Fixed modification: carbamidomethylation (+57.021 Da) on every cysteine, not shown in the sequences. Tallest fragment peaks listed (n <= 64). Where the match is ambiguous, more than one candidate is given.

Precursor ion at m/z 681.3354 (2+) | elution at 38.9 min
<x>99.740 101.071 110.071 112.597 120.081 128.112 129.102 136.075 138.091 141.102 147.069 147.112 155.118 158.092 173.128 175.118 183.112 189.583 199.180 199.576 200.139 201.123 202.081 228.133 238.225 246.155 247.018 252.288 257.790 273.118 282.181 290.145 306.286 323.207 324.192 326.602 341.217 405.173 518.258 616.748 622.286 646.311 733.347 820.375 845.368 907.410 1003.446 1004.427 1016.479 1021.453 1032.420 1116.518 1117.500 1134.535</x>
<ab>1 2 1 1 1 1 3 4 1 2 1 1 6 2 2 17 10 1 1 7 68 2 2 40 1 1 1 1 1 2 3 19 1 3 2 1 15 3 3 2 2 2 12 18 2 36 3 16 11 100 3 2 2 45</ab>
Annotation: 175.118 (y1), 290.145 (y2), 405.173 (y3), 518.258 (y4), 646.311 (y5), 733.347 (y6), 820.375 (y7), 907.410 (y8), 1021.453 (y9), 1134.535 (y10), 228.133 (b2), 341.217 (b3), 158.092 (y1-NH3), 273.118 (y2-NH3), 1003.446 (y9-H2O), 1004.427 (y9-NH3), 1116.518 (y10-H2O), 1117.500 (y10-NH3), 323.207 (b3-H2O), 324.192 (b3-NH3), 200.139 (a2), 202.081 (int NS), 101.071 (imm. Q)
Top hit: NLINSSSQLDDR (firm)
Mods: none; Formula: C54H92N18O23; Calculated mass: 1360.6583 Da; Mass error: -1.5 ppm; Share of listed intensity explained: 84%; Bonds covered: 10 of 11; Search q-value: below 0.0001

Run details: Source organism: Schistosoma mansoni. Dissected worm fragments were sonicated, denatured with RapiGest, reduced, alkylated and trypsin-digested; 700 ng of peptides per run were separated over a 90 min gradient on a Q Exactive HF in positive mode with Top16 DDA. Conditions of this sample: material: esophageal fragment of adult worm; time: adult, 45 days after mouse infection. Proteolysis: trypsin. MS/MS acquired on Q Exactive HF.